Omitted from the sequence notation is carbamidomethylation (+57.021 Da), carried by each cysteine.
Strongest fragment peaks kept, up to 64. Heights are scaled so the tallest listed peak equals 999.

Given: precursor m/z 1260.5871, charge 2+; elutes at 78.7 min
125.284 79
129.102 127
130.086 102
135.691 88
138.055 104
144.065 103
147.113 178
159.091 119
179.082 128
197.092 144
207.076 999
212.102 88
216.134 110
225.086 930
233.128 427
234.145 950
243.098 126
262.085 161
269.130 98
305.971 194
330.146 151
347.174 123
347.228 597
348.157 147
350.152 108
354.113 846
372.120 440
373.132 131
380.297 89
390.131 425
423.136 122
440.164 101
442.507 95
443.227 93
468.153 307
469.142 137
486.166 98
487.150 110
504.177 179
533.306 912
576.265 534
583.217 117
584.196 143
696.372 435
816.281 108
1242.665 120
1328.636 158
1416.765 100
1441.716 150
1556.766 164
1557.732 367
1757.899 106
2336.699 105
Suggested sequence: [Acetyl]-EAM[Oxidation]NPYSLDIFEDQLYWISK
Confidence in the match: likely
Observed mass: 2519.160 Da
Assigned peaks:
- 129.102: y1-18
- 130.086: y1-17
- 144.065: a1
- 147.113: y1
- 159.091: W immonium
- 212.102: internal NP
- 216.134: y2-18
- 225.086: b2-18
- 234.145: y2
- 243.098: b2
- 262.085: internal M[Oxidation]N
- 330.146: internal PYS-18
- 347.228: y3
- 348.157: internal PYS
- 350.152: internal YW
- 372.120: b3-18
- 373.132: internal EDQ
- 390.131: b3
- 486.166: b4-18
- 487.150: b4-17
- 504.177: b4
- 533.306: y4
- 576.265: internal PYSLD
- 583.217: b5-18
- 584.196: b5-17
- 696.372: y5
- 1328.636: y10
- 1441.716: y11
- 1556.766: y12

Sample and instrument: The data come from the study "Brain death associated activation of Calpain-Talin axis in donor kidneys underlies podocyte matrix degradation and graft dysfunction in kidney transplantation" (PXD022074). Sample from Homo sapiens. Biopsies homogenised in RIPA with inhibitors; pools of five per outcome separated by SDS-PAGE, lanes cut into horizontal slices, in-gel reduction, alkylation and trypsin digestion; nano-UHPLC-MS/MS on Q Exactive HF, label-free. Sample details: run type: fraction series; material: kidney cortex biopsy, pooled; fraction: gel slice 01. Digested with trypsin. Acquired on Q Exactive HF.